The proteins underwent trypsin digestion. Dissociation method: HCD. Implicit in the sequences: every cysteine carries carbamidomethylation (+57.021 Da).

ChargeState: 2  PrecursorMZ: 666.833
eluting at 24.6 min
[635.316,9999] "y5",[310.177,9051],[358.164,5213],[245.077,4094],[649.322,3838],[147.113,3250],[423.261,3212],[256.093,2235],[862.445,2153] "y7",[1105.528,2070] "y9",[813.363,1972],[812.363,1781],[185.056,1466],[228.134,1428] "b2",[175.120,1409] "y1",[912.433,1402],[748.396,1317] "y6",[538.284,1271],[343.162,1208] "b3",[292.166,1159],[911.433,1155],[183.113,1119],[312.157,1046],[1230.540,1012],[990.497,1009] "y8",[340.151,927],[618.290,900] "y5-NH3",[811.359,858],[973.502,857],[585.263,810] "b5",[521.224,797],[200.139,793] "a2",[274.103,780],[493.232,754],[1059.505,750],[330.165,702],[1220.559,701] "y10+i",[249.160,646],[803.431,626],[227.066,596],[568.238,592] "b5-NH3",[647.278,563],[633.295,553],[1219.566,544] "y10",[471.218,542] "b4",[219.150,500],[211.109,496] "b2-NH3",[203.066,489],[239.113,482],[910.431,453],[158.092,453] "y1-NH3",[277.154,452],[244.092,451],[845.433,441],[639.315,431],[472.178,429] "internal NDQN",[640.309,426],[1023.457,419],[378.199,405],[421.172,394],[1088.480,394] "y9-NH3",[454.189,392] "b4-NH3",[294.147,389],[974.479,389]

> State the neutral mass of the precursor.
The expression (m/z − 1.00728) × 2 evaluates to 1331.651 Da.

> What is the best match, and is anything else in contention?
1. INDQNIPSFER (0.99)
Another precursor seems to contribute: DSAFVGDFNSGSK [z=2] - 147.11: y1 | 203.07: b2 | 274.10: b3 | 378.20: y4 | 421.17: b4 | 811.36: y8 | 910.43: y9